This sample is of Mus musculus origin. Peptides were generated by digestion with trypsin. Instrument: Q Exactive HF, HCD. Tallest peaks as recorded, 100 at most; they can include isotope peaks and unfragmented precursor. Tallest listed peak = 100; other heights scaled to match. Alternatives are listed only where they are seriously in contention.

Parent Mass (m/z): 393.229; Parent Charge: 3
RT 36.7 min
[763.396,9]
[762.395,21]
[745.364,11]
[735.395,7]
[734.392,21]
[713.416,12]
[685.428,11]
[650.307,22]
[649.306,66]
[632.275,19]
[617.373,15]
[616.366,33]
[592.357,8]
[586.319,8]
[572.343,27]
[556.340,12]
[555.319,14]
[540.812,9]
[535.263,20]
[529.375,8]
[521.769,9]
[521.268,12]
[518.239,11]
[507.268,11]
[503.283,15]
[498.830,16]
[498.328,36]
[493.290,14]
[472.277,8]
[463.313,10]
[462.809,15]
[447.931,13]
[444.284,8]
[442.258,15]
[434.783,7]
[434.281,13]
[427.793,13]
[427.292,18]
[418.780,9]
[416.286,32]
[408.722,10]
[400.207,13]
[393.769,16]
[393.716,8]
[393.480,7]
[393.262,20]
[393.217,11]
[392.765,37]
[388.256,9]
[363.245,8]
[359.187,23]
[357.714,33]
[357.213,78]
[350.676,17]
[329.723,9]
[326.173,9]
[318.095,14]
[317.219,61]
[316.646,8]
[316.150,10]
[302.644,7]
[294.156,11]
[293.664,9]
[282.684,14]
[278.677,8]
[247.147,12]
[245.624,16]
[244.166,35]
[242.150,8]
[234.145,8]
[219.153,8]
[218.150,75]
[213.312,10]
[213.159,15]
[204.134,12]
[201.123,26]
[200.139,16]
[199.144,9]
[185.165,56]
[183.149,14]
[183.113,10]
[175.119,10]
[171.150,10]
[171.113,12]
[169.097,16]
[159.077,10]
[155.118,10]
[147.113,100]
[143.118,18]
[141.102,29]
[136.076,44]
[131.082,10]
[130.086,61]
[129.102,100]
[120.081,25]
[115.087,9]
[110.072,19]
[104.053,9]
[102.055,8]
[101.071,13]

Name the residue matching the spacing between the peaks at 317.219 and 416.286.
Observed 99.067, residue mass 99.068, matched to valine (V).

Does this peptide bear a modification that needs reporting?
None to report.

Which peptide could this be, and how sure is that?
QRSYNLVVAK
Conf.: very high
Other possibilities: none

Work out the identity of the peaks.
a1 (101.071), y1-H2O (129.102), y1-NH3 (130.086), Y immonium (136.076), y1 (147.113), y2-H2O (200.139), y2-NH3 (201.123), y2 (218.150), y2 isotope (219.153), b5-H2O++ (316.150), b5-NH3++ (316.646), y3 (317.219), y4 (416.286), a4 (507.268), b4-NH3 (518.239), y5 (529.375), b4 (535.263), b5-NH3 (632.275), b5 (649.306), b5 isotope (650.307), a6 (734.392), a6 isotope (735.395), b6-NH3 (745.364), b6 (762.395), b6 isotope (763.396)